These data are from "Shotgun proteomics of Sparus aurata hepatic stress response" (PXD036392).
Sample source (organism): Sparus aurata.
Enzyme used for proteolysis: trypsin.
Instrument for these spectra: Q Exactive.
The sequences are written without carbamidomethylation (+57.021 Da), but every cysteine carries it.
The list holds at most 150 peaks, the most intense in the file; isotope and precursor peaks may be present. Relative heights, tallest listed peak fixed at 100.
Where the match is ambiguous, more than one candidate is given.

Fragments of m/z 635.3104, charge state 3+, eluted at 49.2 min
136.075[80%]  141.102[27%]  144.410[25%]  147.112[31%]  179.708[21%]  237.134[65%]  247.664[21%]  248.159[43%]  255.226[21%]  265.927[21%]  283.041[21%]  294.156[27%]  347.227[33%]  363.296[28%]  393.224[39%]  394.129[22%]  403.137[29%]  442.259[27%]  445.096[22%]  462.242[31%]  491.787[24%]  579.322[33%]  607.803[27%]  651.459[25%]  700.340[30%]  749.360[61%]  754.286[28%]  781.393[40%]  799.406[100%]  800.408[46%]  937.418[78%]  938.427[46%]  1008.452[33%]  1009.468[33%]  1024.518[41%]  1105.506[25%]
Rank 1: VHGVVSYGPAGMCNQVTK (0.99)
Elemental formula: C81H130N24O25S2
Monoisotopic mass: 1902.9080 Da
Precursor error: +0.7 ppm
Intensity explained: 65%
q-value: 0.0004
Fragment annotation: 136.075 Imm-Y, 147.112 y1, 237.134 b2, 248.159 y2, 294.156 b3, 347.227 y3, 393.224 b4, 403.137 CNQ internal, 579.322 b6, 749.360 y6, 781.393 b8-H2O, 799.406 b8, 800.408 b8 iso1, 937.418 y8, 938.427 y8 iso1, 1008.452 y9, 1024.518 b11, 1105.506 y10